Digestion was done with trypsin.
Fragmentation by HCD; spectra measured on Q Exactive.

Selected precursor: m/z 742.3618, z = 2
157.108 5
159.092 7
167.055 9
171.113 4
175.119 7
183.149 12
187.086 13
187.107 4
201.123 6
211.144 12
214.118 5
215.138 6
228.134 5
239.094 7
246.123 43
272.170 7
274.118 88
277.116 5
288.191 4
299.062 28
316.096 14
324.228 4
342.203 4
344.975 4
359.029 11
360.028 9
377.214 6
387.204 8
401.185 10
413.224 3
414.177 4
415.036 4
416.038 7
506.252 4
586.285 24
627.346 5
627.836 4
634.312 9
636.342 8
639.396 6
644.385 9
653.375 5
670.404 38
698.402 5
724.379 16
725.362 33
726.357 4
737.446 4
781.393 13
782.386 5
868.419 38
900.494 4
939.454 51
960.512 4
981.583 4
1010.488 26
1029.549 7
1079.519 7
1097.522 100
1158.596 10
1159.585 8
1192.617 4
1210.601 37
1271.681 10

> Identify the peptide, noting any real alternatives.
SWISAASFQETTR
How sure: 99%

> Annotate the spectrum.
157.108 → y1-H2O+
159.092 → immonium W
175.119 → y1+
201.123 → internal IS
246.123 → a2+
274.118 → b2+
377.214 → y3+
387.204 → b3+
506.252 → y4+
634.312 → y5+
781.393 → y6+
868.419 → y7+
939.454 → y8+
1010.488 → y9+
1079.519 → y10-H2O+
1097.522 → y10+
1210.601 → y11+